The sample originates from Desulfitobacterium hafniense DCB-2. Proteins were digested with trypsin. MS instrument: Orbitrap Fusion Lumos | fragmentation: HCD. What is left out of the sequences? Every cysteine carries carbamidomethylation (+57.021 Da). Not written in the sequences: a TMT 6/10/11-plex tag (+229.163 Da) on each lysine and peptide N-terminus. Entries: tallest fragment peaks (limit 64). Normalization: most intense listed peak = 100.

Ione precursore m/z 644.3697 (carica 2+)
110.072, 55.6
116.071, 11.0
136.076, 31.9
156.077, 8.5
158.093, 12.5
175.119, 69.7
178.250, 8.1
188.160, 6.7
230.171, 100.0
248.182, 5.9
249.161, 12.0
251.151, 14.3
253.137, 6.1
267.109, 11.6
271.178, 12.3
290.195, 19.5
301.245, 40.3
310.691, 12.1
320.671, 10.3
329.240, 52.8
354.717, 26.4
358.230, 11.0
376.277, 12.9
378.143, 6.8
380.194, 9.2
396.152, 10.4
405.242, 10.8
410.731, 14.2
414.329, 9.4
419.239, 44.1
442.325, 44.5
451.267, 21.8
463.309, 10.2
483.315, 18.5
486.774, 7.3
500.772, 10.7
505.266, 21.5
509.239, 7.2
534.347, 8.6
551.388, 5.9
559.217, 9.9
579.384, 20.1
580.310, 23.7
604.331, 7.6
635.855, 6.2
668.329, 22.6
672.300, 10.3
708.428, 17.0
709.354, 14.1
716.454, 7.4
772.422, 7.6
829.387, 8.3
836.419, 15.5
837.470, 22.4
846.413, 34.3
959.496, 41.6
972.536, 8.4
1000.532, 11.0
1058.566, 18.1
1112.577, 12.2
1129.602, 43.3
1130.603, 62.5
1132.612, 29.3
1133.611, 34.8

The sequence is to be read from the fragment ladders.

The precursor's neutral mass is 1286.725 Da, given m/z 644.3697 and charge 2+.

y series, reading in from the C-terminus, initial value water plus a proton (19.018):
y1 175.119: +156.101 = R
y3 451.267: +276.148 = a gap, perhaps L/I + Y
y4 580.310: +129.043 = E
y5 709.354: +129.044 = E
y6 846.413: +137.059 = H
y7 959.496: +113.083 = L/I
Final y -> MH+: 328.24 = V with the terminal +229.16

b series read N-terminus first; origin at a proton (1.007):
b1 329.240: +328.233 = V with the terminal +229.16
b2 442.325: +113.085 = L/I
b3 579.384: +137.059 = H
b4 708.428: +129.044 = E
b5 837.470: +129.042 = E
b6 1000.532: +163.062 = Y
From the end of the b ladder to the whole peptide (MH+, less water): 269.19 = a gap, perhaps L/I + R

From b 1000.532, y 175.119 and the neutral mass: 113.09 = L/I

The peptide in the match is VIHEEYIR, at 1286.719 Da by calculation. These steps cannot tell L from I.

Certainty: high
Peak annotations: cleaved tag 230.17 | y1 175.12 | H immonium 110.07 | b1 329.24 | b2 442.33 | b5²⁺ 419.24 | y7 959.50 | a1 301.25 | y6 846.41 | Y immonium 136.08 | b4²⁺ 354.72 | y4 580.31 | b5 837.47 | y3 451.27 | b3 579.38 | b4 708.43 | internal IH 251.15 | y5 709.35 | y1-NH3 158.09 | y2-NH3 271.18 | internal HE 267.11 | b6 1000.53 | b6²⁺ 500.77 | internal HEE 396.15 | internal HEEY 559.22 | a2 414.33 | internal IHE 380.19 | a6 972.54 | y6-NH3 829.39 | internal IHEE 509.24 | internal HEE-H2O 378.14 | prec-NH3²⁺ 635.86 | a3 551.39